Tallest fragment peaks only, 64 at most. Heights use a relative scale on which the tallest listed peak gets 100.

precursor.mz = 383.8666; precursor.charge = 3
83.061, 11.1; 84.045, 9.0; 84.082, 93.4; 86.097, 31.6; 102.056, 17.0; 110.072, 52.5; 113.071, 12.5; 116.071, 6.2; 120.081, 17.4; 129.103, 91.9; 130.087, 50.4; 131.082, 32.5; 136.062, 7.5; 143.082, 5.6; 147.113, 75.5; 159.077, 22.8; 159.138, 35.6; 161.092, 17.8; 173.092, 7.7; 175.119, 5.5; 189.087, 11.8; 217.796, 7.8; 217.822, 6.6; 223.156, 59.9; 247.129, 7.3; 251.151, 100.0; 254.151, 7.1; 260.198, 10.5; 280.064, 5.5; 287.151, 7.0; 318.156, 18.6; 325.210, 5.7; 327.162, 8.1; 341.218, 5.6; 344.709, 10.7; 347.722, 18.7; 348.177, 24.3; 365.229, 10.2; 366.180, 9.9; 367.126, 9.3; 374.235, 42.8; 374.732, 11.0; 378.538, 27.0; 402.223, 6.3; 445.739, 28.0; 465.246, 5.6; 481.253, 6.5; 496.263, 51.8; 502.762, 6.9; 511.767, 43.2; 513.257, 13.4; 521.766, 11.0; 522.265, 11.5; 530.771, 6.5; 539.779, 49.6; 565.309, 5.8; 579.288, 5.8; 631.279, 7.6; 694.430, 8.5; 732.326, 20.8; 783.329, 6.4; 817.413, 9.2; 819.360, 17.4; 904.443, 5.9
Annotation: 147.113 y1 | 260.198 y2 | 344.709 y6²⁺ | 402.223 y7²⁺ | 445.739 y8²⁺ | 496.263 y9²⁺ | 539.779 y10²⁺ | 159.077 b2 | 129.103 y1-H2O | 130.087 y1-NH3 | 530.771 y10-H2O²⁺ | 131.082 a2 | 84.082 imm. K-NH3 | 86.097 imm. L/I
Candidate: ASTSDRSANLK
Match probability: 99%
Modified residues: none
Formula: C45H80N16O19
Monoisotopic mass: 1148.5786 Da
Mass error: -0.5 ppm
Explained intensity: 41%
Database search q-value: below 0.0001
Source protein: Scaffold attachment factor B1 (Safb, D3YXK2)
Order not fixed by the main ion series: R6-N9

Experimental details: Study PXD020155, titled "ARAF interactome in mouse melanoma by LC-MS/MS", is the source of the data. Origin (species): Mus musculus. Recorded for this sample: strain: NRAS-mutated mouse melanoma cells; material: cultured melanoma cells; medium: HAM F-12 with 10% fetal bovine serum; extract: anti-ARAF immunoprecipitation, on-bead tryptic digest. Proteins were digested with trypsin. Fragment spectra were generated by HCD and measured on Q Exactive HF-X.